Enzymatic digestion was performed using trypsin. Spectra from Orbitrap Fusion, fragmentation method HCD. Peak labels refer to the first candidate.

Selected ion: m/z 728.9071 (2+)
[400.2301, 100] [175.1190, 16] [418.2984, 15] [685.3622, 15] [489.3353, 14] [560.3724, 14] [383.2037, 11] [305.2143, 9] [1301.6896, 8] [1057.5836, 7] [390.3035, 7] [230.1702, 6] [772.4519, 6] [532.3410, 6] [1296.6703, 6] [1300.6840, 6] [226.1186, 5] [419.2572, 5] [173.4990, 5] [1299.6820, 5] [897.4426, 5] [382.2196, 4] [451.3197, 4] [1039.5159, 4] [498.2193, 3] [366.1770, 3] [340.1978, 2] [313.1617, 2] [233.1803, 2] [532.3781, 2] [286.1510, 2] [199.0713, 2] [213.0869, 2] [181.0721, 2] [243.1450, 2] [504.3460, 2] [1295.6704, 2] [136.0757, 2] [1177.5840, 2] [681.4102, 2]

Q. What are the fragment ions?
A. y1 +R 175.1190, y3 +PQ 400.2301, y6 +LGD 685.3622, y8 +PD 897.4426, y10 +AA 1039.5159, b1 +[TMTpro]-L 418.2984, b2 +A 489.3353, b3 +A 560.3724, b5 +PD 772.4519, b8 +LGD 1057.5836, y2-NH3 286.1510, y3-H2O 382.2196, y3-NH3 383.2037, a1 390.3035, a3 532.3781, internal-PD 213.0869, internal-PQ 226.1186, internal-PDLGD 498.2193, tag ion 305.2143

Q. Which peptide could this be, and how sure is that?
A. [TMTpro]-LAAPDLGDPQR
Confidence: high

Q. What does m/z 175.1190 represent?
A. The peak at m/z 175.1190 comes from y1, that is, the last residue (R), charge 1+.

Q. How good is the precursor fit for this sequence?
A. The theoretical m/z is 728.9076, which gives an error of -0.7 ppm.

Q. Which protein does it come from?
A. PRA1 family protein (Praf2, A0A0G2JTX2), residues 22 to 32.

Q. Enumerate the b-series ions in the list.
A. b1, b2, b3, b5 and b8.